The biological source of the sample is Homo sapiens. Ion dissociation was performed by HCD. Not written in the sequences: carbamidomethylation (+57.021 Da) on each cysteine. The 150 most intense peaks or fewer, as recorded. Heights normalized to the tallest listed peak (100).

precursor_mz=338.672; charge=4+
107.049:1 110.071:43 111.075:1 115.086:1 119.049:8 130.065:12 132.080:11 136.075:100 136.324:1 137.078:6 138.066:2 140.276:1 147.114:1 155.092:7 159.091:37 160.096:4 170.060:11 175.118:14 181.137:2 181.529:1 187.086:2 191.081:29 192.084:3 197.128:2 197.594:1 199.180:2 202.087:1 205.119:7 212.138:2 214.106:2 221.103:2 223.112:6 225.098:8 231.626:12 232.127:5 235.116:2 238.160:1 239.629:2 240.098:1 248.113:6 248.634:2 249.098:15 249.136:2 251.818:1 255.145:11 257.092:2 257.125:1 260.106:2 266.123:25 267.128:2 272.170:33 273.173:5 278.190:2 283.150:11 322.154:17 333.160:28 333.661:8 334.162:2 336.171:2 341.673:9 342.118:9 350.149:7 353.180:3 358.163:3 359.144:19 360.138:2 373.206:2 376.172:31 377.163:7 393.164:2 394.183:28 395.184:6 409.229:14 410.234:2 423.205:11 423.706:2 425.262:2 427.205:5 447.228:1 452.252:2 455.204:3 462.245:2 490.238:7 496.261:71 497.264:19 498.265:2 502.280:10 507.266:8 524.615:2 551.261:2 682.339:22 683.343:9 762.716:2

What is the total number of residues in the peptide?
Length: 10 residues.

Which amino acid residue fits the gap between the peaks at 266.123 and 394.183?
Gap of 128.060 observed, consistent with residue mass 128.059 for glutamine (Q).

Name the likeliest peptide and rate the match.
HQQLYWSHPR [secure]

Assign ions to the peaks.
m/z 136.075: immonium Y
m/z 496.261: y4
m/z 110.071: immonium H
m/z 159.091: immonium W
m/z 272.170: y2
m/z 376.172: b3-H2O
m/z 333.160: y5-NH3²⁺
m/z 394.183: b3
m/z 266.123: b2
m/z 682.339: y5
m/z 497.264: y4 isotope
m/z 322.154: YW-CO internal
m/z 249.098: b2-NH3
m/z 409.229: y3
m/z 175.118: y1
m/z 423.205: y6²⁺
m/z 255.145: y2-NH3
m/z 683.343: y5 isotope
m/z 341.673: y5²⁺
m/z 333.661: y5-NH3²⁺ isotope
m/z 507.266: b4
m/z 225.098: SH internal
m/z 205.119: y3²⁺
m/z 350.149: YW internal
m/z 490.238: b4-NH3
m/z 248.113: b2-H2O
m/z 137.078: immonium Y isotope
m/z 395.184: b3 isotope
m/z 273.173: y2 isotope
m/z 160.096: immonium W isotope
m/z 334.162: y5-NH3²⁺ 2nd isotope
m/z 267.128: b2 isotope
m/z 410.234: y3 isotope
m/z 239.629: y4-H2O²⁺
m/z 498.265: y4 2nd isotope
m/z 423.706: y6²⁺ isotope
m/z 235.116: HP internal
m/z 248.634: y4²⁺
m/z 111.075: immonium H isotope
m/z 197.594: b3²⁺
m/z 257.125: QQ internal